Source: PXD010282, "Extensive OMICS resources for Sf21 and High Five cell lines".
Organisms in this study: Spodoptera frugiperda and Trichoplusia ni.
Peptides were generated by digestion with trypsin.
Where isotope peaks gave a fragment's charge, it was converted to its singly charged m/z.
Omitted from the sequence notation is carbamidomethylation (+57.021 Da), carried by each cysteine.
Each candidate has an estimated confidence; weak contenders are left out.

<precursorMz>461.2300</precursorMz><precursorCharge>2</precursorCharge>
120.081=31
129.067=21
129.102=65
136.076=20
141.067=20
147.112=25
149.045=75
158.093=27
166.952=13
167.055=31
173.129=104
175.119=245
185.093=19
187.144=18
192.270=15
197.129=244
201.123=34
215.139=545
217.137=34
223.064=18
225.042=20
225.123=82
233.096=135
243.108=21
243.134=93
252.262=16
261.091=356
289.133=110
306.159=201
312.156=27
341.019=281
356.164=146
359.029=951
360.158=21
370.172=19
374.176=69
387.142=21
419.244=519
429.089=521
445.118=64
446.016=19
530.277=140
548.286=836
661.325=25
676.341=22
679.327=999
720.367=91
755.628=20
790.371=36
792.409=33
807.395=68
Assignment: ELMELMR - 99%
Modified residues: none
Formula: C38H68N10O12S2
Precursor error: -0.6 ppm
Matched intensity: 60%
Ions assigned: {"y5": 679.327, "y4": 548.286, "a2": 215.139, "y3": 419.244, "internal ME": 261.091, "y1": 175.119, "y2": 306.159, "b3-H2O": 356.164, "y4-H2O": 530.277, "internal ME-CO": 233.096, "y2-NH3": 289.133, "b2": 243.134, "b2-H2O": 225.123, "b3": 374.176, "y6": 792.409, "y1-NH3": 158.093}